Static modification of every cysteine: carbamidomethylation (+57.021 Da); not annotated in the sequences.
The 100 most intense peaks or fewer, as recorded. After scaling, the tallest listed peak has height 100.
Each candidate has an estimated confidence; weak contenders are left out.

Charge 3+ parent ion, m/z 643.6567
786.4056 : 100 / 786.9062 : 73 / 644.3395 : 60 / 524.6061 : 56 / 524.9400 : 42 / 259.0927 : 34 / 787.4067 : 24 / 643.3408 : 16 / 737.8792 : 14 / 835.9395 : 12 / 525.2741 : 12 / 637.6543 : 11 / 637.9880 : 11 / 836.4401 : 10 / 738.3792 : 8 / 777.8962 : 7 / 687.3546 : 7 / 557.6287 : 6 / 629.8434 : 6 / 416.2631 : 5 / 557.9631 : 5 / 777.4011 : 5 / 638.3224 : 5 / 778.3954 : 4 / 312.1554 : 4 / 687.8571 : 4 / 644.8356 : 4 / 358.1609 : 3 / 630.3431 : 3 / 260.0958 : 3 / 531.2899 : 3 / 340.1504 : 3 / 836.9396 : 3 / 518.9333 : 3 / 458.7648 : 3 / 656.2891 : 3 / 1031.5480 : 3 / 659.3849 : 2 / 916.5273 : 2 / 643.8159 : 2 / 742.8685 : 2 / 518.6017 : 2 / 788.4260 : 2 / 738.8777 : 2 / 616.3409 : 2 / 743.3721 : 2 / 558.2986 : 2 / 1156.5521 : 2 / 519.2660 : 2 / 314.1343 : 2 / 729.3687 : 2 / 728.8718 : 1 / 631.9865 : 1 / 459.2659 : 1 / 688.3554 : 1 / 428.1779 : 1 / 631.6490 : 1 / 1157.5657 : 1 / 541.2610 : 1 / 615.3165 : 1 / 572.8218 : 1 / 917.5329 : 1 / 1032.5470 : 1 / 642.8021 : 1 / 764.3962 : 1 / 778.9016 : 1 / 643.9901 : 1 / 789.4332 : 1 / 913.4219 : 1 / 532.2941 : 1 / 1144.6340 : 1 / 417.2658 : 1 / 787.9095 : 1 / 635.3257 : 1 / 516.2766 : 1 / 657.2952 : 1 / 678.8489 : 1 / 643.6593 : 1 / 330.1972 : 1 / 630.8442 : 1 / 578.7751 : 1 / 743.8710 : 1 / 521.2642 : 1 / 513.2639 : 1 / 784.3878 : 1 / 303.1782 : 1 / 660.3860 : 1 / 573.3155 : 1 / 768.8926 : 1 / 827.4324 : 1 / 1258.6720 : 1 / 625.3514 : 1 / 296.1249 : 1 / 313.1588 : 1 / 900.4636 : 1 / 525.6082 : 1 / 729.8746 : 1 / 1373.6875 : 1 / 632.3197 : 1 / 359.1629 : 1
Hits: {"EEVPTDNLDKEKDIQR": 0.99}
PTMs: none; Chemical formula: C80H133N23O32; Monoisotopic mass: 1927.9487 Da; Precursor mass error: -0.2 ppm; Source protein: Elongation factor Ts (tsf, Q1D1I0); Species: Myxococcus xanthus; Stretches of unproven order: Q15-R16
Marked peaks:
b2: 259.0927
b2 M+1: 260.0958
int(PTD-18): 296.1249
y2: 303.1782
int(PTD): 314.1343
y5^2+: 330.1972
b3-18: 340.1504
b3: 358.1609
b3 M+1: 359.1629
y3: 416.2631
y3 M+1: 417.2658
int(PTDN): 428.1779
y7^2+: 458.7648
y7^2+ M+1: 459.2659
y8^2+: 516.2766
y13^3+: 524.6061
y13^3+ M+1: 524.9400
y13^3+ M+2: 525.2741
y13^3+ M+3: 525.6082
y4: 531.2899
y4 M+1: 532.2941
int(PTDNL): 541.2610
y14^3+: 557.6287
y14^3+ M+1: 557.9631
y14^3+ M+2: 558.2986
y9^2+: 572.8218
y10^2+: 629.8434
y10^2+ M+1: 630.3431
y10^2+ M+2: 630.8442
parent-18^3+: 637.6543
parent-18^3+ M+1: 637.9880
parent-18^3+ M+2: 638.3224
parent^3+: 643.6593
parent^3+ M+1: 643.9901
int(PTDNLD): 656.2891
int(PTDNLD) M+1: 657.2952
y5: 659.3849
y5 M+1: 660.3860
y11-17^2+: 678.8489
y11^2+: 687.3546
y11^2+ M+1: 687.8571
y11^2+ M+2: 688.3554
y12-18^2+: 728.8718
y12-17^2+: 729.3687
y12-17^2+ M+1: 729.8746
y12^2+: 737.8792
y12^2+ M+1: 738.3792
y12^2+ M+2: 738.8777
y13-18^2+: 777.4011
y13-17^2+: 777.8962
y13-17^2+ M+1: 778.3954
y13-17^2+ M+2: 778.9016
y13^2+: 786.4056
y13^2+ M+1: 786.9062
y13^2+ M+2: 787.4067
y13^2+ M+3: 787.9095
y6: 788.4260
y6 M+1: 789.4332
y14-17^2+: 827.4324
y14^2+: 835.9395
y14^2+ M+1: 836.4401
y14^2+ M+2: 836.9396
y15^2+: 900.4636
y7: 916.5273
y7 M+1: 917.5329
y8: 1031.5480
y8 M+1: 1032.5470
y9: 1144.6340
y10: 1258.6720

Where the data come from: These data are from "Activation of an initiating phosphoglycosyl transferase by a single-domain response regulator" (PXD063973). The biological material was derived from Myxococcus xanthus DK 1622. Sample conditions: strain: DK1622 background; material: cells. Digest: trypsin. Spectra from Orbitrap Exploris 480, fragmentation method HCD.